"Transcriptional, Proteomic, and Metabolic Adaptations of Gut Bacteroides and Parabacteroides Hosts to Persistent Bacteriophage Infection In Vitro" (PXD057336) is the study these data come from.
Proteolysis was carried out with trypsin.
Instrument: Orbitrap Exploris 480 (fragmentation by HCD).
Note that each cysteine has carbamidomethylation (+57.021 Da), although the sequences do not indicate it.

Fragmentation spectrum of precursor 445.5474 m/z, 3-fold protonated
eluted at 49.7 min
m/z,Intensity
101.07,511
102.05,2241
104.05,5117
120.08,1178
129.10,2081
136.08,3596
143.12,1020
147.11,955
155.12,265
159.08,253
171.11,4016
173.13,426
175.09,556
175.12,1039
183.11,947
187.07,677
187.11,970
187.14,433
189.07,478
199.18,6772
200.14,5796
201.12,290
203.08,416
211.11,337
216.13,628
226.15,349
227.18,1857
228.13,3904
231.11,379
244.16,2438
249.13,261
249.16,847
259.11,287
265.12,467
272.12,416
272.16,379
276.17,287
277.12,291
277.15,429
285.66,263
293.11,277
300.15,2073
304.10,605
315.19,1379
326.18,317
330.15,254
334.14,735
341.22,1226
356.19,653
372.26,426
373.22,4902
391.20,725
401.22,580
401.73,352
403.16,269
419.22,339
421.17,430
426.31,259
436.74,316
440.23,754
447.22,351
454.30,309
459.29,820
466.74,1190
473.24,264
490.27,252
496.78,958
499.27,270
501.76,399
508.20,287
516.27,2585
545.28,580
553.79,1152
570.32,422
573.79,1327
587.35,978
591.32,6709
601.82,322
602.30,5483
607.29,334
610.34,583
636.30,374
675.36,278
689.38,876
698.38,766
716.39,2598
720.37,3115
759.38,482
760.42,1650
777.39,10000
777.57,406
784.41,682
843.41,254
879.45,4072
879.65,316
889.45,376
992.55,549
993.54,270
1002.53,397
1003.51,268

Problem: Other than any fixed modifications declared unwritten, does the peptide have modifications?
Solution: No.

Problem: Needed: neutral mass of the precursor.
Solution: First m/z − 1.00728, then × 3: 1333.620 Da.

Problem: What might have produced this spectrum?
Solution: MGDVMGDLQGRR [99%]

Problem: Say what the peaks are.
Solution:
101.07,imm. Q
104.05,imm. M
175.12,y1+
189.07,b2+
304.10,b3+
315.19,y5++
401.22,y7++
403.16,b4+
466.74,y8++
516.27,y9++
573.79,y10++
602.30,y11++
784.41,y7-NH3+
Likely co-fragmented peptide: LLNLYEQSKPK, 3+, precursor 444.92. Ions: y1+ 147.11, b2+ 227.18, y2+ 244.16, b3+ 341.22, y3+ 372.26, b4+ 454.30, y4+ 459.29, y5+ 587.35, y6+ 716.39, y7+ 879.45